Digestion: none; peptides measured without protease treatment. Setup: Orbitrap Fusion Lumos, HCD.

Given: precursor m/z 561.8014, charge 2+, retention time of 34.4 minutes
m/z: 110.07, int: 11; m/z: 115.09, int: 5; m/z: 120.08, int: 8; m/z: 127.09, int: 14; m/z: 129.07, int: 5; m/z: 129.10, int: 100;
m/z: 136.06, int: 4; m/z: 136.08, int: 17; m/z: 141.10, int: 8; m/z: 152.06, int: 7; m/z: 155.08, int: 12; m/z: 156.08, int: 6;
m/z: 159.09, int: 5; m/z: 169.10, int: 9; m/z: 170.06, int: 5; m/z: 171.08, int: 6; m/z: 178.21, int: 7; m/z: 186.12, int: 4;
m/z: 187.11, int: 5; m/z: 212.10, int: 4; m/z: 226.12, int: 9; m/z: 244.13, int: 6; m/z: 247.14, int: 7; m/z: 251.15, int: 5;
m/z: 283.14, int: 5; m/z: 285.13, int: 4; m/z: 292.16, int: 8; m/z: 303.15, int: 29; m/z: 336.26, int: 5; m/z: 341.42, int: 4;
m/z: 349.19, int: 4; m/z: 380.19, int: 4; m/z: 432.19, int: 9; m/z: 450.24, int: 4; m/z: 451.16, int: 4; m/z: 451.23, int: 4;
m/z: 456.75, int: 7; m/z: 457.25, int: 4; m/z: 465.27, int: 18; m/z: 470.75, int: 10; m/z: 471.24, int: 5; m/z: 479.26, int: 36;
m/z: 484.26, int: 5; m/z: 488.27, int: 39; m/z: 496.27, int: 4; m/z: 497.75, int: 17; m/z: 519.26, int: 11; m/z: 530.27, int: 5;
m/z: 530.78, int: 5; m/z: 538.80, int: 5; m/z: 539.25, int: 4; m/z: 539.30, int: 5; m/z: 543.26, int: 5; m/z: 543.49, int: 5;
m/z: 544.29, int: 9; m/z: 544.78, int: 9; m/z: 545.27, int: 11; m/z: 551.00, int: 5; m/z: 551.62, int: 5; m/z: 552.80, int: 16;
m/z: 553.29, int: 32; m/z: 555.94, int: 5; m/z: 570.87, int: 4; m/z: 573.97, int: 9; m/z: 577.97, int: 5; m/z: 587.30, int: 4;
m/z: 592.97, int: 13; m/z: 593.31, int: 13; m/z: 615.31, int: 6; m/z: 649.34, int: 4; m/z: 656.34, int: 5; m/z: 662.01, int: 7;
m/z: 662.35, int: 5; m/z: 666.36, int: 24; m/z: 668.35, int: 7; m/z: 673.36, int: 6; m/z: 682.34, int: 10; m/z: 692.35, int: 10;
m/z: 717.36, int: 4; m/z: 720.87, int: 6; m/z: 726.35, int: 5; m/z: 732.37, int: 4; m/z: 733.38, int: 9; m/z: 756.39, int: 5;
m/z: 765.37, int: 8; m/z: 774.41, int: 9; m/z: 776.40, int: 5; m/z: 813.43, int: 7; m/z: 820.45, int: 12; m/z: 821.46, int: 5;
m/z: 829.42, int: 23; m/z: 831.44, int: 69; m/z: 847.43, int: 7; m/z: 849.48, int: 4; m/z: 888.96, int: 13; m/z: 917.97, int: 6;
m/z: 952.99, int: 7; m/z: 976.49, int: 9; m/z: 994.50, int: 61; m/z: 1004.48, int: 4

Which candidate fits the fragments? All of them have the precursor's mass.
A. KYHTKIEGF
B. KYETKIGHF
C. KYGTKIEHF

Answer: C
How many b and y ions does each candidate match? 6 for A, 7 for B and 13 for C.

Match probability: 0.99
Assignments: imm. H (110.07); imm. F (120.08); imm. Y (136.08); y2-18 (285.13); b2 (292.16); y2 (303.15); b3 (349.19); internal IEH (380.19); y3 (432.19); b4 (450.24); b8-17^2 (470.75); b8^2 (479.26); y8^2 (497.75); y4 (545.27); precursor-18^2 (552.80); precursor-17^2 (553.29); y5-17 (656.34); y5 (673.36); y6 (774.41); y7-18 (813.43); b7 (820.45); y7 (831.44); y8-18 (976.49); y8 (994.50)